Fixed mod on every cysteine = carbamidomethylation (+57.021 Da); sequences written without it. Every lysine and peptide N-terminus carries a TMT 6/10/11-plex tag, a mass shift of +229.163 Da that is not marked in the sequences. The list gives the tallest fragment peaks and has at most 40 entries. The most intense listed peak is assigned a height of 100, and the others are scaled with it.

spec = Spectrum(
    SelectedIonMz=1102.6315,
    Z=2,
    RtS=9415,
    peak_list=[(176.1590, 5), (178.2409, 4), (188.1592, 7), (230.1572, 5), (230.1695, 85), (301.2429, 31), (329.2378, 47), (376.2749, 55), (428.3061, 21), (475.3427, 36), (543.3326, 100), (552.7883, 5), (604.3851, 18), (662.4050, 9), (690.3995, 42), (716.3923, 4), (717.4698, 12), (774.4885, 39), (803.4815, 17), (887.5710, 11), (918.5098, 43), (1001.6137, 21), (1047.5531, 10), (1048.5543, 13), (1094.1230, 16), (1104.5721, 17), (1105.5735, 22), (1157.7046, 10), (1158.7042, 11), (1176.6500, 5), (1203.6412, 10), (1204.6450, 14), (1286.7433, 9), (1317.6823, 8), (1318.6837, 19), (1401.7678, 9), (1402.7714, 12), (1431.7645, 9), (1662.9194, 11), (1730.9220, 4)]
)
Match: VVDFIDEGVNIGLEVK (confident, 99%)
Mods: only the fixed ones; Elemental formula: C95[13C]8H168N20[15N]2O30; Calculated mass: 2203.2506 Da; Mass error: -1.0 ppm; Share of listed intensity explained: 90%; Backbone bonds with an ion: 15 of 15; Protein match: Serine hydroxymethyltransferase (SHMT2, A0ABI7YGU1); Position in protein: 772-787; Species: Felis catus; Order not fixed by the main ion series: none
Peak assignments:
* 230.1695 = intact tag
* 301.2429 = a1+
* 329.2378 = b1+
* 376.2749 = y1+
* 428.3061 = b2+
* 475.3427 = y2+
* 543.3326 = b3+
* 604.3851 = y3+
* 662.4050 = a4+
* 690.3995 = b4+
* 717.4698 = y4+
* 774.4885 = y5+
* 803.4815 = b5+
* 887.5710 = y6+
* 918.5098 = b6+
* 1001.6137 = y7+
* 1047.5531 = b7+
* 1048.5543 = b7+ 13C
* 1094.1230 = prec-NH3++
* 1104.5721 = b8+
* 1105.5735 = b8+ 13C
* 1157.7046 = y9+
* 1158.7042 = y9+ 13C
* 1203.6412 = b9+
* 1204.6450 = b9+ 13C
* 1286.7433 = y10+
* 1317.6823 = b10+
* 1401.7678 = y11+
* 1402.7714 = y11+ 13C

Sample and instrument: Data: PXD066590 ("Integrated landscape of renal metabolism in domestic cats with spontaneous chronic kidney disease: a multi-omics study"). Origin (species): Felis catus. Sample conditions: material: kidney cortex. Proteins were digested with trypsin. MS/MS acquired on Orbitrap Fusion Lumos.